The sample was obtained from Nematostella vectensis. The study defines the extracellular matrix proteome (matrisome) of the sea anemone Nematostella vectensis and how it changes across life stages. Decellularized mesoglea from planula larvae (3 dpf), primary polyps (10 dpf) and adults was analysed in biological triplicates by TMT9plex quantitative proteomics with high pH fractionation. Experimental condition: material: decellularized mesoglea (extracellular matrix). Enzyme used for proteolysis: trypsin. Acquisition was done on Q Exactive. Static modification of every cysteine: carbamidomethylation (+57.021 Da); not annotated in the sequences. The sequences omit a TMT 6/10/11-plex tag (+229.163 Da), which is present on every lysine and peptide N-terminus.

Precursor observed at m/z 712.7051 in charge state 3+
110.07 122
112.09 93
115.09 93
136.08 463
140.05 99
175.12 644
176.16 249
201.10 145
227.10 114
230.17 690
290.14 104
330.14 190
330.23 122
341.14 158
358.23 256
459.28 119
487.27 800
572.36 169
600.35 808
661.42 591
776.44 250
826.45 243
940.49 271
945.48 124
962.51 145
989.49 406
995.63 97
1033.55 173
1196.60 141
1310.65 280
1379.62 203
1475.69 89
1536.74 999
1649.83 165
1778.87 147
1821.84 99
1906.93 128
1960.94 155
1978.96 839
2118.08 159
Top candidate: QEIPENYAGEDKER
Chance of being right: 0.99
PTMs: only the fixed ones
Calculated mass: 2135.0901 Da
Intensity explained: 72%
Bond coverage: 10 of 13
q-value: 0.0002
Protein's organism: Nematostella vectensis
Neutral mass: 2135.093 Da
Order taken from the database: P4-E5, G9-E10, K12-E13
Annotated peaks: y1 +R at 175.12 | y3 +KE at 661.42 | y4 +D at 776.44 | y6 +GE at 962.51 | y7 +A at 1033.55 | y8 +Y at 1196.60 | y9 +N at 1310.65 | y11 +PE at 1536.74 | y12 +I at 1649.83 | y13 +E at 1778.87 | b1 +Q at 358.23 | b2 +E at 487.27 | b3 +I at 600.35 | b5 +PE at 826.45 | b6 +N at 940.49 | b11 at 1475.69 | y6-NH3 at 945.48 | a1 at 330.23 | a2 at 459.28 | a3 at 572.36 | int. PE at 227.10 | int. PEN at 341.14 | R-NH3 immonium at 112.09 | Y immonium at 136.08 | cleaved tag at 230.17